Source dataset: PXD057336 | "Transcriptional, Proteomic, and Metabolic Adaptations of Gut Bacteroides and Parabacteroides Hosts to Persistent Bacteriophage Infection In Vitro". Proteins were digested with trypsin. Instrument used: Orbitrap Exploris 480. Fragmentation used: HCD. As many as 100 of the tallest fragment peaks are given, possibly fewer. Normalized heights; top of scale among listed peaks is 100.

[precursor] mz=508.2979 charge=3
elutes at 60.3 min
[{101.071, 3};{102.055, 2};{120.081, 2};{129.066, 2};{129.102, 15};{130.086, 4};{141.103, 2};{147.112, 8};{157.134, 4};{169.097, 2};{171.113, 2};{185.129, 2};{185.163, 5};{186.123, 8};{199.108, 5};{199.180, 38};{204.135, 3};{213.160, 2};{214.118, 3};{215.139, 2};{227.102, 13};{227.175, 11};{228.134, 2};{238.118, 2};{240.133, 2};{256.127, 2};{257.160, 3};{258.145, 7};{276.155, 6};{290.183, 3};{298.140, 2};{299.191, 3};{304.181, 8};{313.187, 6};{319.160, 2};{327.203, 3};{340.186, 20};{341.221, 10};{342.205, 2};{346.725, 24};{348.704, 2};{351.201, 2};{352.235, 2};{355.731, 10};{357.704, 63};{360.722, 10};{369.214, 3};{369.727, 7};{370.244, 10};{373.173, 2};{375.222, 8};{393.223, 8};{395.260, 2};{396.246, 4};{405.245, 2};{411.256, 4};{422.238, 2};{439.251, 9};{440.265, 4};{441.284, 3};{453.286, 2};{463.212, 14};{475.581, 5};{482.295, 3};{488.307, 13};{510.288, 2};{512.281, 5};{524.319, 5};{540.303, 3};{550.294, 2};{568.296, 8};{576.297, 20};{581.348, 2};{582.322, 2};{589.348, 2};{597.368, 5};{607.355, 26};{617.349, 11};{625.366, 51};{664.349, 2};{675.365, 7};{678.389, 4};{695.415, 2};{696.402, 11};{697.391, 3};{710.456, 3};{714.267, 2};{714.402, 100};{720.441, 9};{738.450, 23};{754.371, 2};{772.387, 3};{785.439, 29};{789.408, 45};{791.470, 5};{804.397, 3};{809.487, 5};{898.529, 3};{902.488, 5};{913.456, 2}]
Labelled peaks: 714.402 y6 | 357.704 y6(2+) | 625.366 b7 | 785.439 y7 | 607.355 b7-H2O | 738.450 b8 | 340.186 internal-PEL | 129.102 y1-H2O | 227.102 internal-PE | 488.307 y4 | 617.349 y5 | 360.722 b8-H2O(2+) | 370.244 b4 | 439.251 internal-PELV | 720.441 b8-H2O | 375.222 y3 | 186.123 internal-GK | 568.296 internal-PELVE | 393.223 y7(2+) | 147.112 y1 | 304.181 b7-H2O(2+) | 369.727 b8(2+) | 258.145 y2-H2O | 313.187 b7(2+) | 276.155 y2 | 597.368 a7 | 791.470 b9-H2O | 524.319 b6 | 185.163 internal-LV-CO | 199.108 internal-PE-CO | 809.487 b9 | 157.134 internal-LA-CO | 396.246 b9-H2O(2+) | 130.086 y1-NH3 | 257.160 b3 | 898.529 y8 | 710.456 a8 | 369.214 internal-LPGT | 101.071 a2 | 215.139 internal-TL | 185.129 internal-LA | 169.097 internal-AP | 256.127 internal-PGT | 240.133 b3-NH3 | 352.235 b4-H2O | 141.103 internal-AP-CO | 102.055 Imm-E | 213.160 internal-LV | 238.118 internal-PGT-H2O | 405.245 b9(2+) | 129.066 b2 | 298.140 internal-APE
Ranking: {"AGKLPGTLAPELVEK": "very strong"}
Molecular formula: C69H119N17O21 | Explained intensity: 66% | Backbone bonds with an ion: 12 of 14 | Neutral mass: 1521.872 Da
Likely co-fragmented peptide: IINVLGSDGK (2+), giving 204.135 y2 | 227.175 b2 | 319.160 y3 | 463.212 y5 | 576.297 y6 | 675.365 y7 | 789.408 y8 | 902.488 y9